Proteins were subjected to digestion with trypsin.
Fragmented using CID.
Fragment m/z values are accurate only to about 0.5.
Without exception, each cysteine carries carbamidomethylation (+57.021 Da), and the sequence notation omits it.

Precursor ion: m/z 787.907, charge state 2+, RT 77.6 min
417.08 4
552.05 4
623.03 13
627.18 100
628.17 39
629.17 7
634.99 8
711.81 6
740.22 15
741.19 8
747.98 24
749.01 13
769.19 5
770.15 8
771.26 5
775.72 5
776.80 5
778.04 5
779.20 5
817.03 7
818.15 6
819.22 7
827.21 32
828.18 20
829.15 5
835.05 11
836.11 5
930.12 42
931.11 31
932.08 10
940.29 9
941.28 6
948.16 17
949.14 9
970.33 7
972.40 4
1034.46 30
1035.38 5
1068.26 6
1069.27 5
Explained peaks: y5 = 627.18, b8-H2O = 930.12, y5 iso1 = 628.17, y7 = 827.21, b8-H2O iso1 = 931.11, b6 = 747.98, y7 iso1 = 828.18, b8 = 948.16, y6 = 740.22, b6 iso1 = 749.01, b7 = 835.05, y8 = 940.29, b8 iso1 = 949.14, y6 iso1 = 741.19, b5 = 634.99, b7-H2O = 817.03, y8 iso1 = 941.28, b7 iso1 = 836.11, y3 = 417.08
ID: DDFEQLSIPILER
Certainty: 0.99
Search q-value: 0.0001
Precursor neutral mass: 1573.799 Da
Order taken from the database: D1-Q5, P9-I10, L11-R13